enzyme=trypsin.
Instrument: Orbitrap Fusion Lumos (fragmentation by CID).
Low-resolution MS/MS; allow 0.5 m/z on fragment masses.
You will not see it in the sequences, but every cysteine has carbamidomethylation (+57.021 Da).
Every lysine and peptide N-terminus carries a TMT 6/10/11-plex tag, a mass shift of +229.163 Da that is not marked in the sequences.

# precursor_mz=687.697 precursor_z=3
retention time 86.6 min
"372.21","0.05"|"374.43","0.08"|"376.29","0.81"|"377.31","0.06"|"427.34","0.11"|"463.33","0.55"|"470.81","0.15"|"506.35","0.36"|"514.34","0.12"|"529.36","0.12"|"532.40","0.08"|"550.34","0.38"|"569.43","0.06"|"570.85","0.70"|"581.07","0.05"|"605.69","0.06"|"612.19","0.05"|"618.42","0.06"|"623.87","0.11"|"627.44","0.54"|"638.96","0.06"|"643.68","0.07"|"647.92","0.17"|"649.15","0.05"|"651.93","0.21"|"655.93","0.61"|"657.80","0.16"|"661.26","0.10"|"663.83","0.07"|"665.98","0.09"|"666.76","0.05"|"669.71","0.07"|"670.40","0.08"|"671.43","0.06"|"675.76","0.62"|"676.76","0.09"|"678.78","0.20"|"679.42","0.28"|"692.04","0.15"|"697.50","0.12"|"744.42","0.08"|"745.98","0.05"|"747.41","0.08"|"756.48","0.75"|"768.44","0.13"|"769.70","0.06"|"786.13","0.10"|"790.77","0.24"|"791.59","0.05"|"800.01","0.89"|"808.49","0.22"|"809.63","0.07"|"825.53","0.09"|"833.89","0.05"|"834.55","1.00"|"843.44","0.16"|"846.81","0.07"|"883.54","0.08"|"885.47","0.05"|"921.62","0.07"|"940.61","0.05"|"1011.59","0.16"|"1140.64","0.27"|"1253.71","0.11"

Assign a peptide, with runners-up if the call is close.
- ADLPAADGAELEESSK	very high, 99%

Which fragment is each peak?
m/z 376.29: y1
m/z 377.31: y1 isotope
m/z 463.33: y2
m/z 470.81: b8^2
m/z 506.35: b9^2
m/z 529.36: b3
m/z 532.40: y3-H2O
m/z 550.34: y3
m/z 570.85: b10^2
m/z 618.42: b11-H2O^2
m/z 627.44: b11^2
m/z 679.42: y4
m/z 692.04: b12^2
m/z 697.50: b5
m/z 747.41: b13-H2O^2
m/z 756.48: b13^2
m/z 768.44: b6
m/z 800.01: b14^2
m/z 808.49: y5
m/z 809.63: y5 isotope
m/z 834.55: b15-H2O^2
m/z 843.44: b15^2
m/z 883.54: b7
m/z 921.62: y6
m/z 940.61: b8
m/z 1011.59: b9
m/z 1140.64: b10
m/z 1253.71: b11

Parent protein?
Ataxin-7-like protein 2 (ATXN7L2, Q5T6C5), residues 36 to 51.